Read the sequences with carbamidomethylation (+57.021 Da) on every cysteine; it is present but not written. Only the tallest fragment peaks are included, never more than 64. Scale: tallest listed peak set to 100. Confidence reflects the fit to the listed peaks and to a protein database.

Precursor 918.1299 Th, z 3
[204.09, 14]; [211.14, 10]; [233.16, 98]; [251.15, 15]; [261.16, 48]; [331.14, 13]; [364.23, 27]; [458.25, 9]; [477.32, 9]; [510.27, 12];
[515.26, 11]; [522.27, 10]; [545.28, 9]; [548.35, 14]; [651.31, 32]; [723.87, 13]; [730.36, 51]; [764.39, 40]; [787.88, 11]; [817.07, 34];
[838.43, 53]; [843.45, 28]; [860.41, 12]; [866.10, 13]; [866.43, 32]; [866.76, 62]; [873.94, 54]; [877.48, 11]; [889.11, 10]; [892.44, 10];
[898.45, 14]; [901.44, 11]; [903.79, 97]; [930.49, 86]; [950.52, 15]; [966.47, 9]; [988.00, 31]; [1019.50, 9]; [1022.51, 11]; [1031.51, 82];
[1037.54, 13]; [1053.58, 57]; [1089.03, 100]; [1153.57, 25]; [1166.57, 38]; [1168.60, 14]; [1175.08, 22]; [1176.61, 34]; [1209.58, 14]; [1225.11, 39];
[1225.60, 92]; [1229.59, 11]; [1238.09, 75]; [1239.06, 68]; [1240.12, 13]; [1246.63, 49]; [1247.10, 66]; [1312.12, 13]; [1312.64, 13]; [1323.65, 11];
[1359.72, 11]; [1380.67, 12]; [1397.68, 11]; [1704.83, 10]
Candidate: (carb)-LFGSKDSDLATQNRPLWQCFLGR
Reliability: 0.90
Other contenders: nothing close
PTMs: carbamylation on the N-terminus; Chemical formula: C121H186N36O36S; Calculated mass: 2751.3551 Da; Matched intensity: 32%; Species: Homo sapiens; Precursor neutral mass: 2751.368 Da; Residues whose order the peaks leave open: G3-K5, T11-Q12, N13-R14, P15-L16, W17-R23
Labelled peaks:
* 966.47 = y7
* 1176.61 = y9
* 723.87 = y11++
* 838.43 = y13++
* 873.94 = y14++
* 930.49 = y15++
* 988.00 = y16++
* 1031.51 = y17++
* 1089.03 = y18++
* 1225.11 = y21++
* 866.10 = y22+++
* 1022.51 = y17-H2O++
* 866.43 = y22+++ isotope
* 866.76 = y22+++ 2nd isotope

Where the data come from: Species: Homo sapiens. The sample: strain: LoVo. Enzyme: trypsin. The spectra were recorded with HCD fragmentation.